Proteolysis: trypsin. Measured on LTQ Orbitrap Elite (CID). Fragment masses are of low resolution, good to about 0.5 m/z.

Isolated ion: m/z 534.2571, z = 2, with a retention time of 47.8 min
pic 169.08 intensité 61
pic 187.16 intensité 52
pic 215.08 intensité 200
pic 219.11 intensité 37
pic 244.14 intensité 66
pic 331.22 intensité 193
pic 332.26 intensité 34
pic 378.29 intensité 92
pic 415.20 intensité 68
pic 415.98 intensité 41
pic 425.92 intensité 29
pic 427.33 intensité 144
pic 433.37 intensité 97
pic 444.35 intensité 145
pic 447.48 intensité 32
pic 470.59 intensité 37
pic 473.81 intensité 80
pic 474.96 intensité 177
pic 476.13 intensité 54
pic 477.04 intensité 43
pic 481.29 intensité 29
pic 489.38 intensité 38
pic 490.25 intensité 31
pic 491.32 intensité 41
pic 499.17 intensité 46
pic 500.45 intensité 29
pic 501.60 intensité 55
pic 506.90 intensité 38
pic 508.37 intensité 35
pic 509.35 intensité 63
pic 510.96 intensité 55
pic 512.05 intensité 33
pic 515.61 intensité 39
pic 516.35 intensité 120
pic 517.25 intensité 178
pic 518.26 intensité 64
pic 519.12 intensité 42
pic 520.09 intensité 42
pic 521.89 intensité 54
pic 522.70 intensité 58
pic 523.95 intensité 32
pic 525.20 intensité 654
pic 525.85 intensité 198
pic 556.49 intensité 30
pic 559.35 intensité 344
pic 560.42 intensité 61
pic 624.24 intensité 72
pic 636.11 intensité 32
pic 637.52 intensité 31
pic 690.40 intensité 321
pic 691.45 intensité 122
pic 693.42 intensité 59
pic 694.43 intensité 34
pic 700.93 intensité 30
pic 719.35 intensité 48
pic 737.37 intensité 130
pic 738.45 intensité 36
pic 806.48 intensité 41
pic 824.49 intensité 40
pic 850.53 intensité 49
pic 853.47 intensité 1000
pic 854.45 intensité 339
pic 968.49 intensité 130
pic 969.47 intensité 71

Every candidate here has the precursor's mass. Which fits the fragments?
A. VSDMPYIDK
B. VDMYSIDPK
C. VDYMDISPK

C, which is VDYMDISPK.

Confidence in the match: 0.99
Explained peaks: 187.16 -> a2, 215.08 -> b2, 244.14 -> y2, 331.22 -> y3, 378.29 -> b3, 427.33 -> y4-NH3 or y7++, 444.35 -> y4, 481.29 -> a4, 491.32 -> b4-H2O, 509.35 -> b4, 525.20 -> prec-H2O++, 559.35 -> y5, 560.42 -> y5 M+1, 624.24 -> b5, 690.40 -> y6, 691.45 -> y6 M+1, 719.35 -> b6-H2O, 737.37 -> b6, 738.45 -> b6 M+1, 806.48 -> b7-H2O, 824.49 -> b7, 853.47 -> y7, 854.45 -> y7 M+1, 968.49 -> y8, 969.47 -> y8 M+1